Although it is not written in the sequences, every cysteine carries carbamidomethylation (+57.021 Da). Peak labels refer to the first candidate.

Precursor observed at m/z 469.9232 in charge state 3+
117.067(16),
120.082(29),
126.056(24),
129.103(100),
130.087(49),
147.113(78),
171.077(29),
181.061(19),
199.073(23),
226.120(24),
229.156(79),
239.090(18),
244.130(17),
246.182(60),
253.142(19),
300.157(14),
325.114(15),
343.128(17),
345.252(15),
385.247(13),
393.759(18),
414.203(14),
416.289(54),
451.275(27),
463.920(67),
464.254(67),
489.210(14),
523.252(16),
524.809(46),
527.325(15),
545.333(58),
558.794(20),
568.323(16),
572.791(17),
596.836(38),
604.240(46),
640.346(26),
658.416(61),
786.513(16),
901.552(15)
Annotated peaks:
| m/z | ion |
|---|---|
| 120.082 | F immonium |
| 129.103 | y1-H2O |
| 130.087 | y1-NH3 |
| 147.113 | y1 |
| 199.073 | b2-NH3 |
| 229.156 | y2-NH3 |
| 244.130 | DK internal |
| 246.182 | y2 |
| 300.157 | EAV internal |
| 343.128 | b4-NH3 |
| 345.252 | y3 |
| 385.247 | y7-NH3²⁺ |
| 393.759 | y7²⁺ |
| 416.289 | y4 |
| 451.275 | y8²⁺ |
| 463.920 | precursor-H2O³⁺ |
| 464.254 | precursor-NH3³⁺ |
| 489.210 | b5-H2O |
| 523.252 | b10-H2O²⁺ |
| 524.809 | y9²⁺ |
| 527.325 | y5-H2O |
| 545.333 | y5 |
| 568.323 | y10²⁺ |
| 572.791 | b11-H2O²⁺ |
| 596.836 | y11²⁺ |
| 604.240 | b6-H2O |
| 640.346 | y12²⁺ |
| 658.416 | y6 |
| 786.513 | y7 |
Peptide matches:
1) QSGSFDKLEAVVK - confident, 99%
Error: +5.1 ppm
Bond coverage: 12 of 12
Protein match: Replication factor C subunit 4 (RFC4, P35249)
Species: Homo sapiens

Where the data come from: Taxon: Homo sapiens. The spectra were recorded with HCD fragmentation.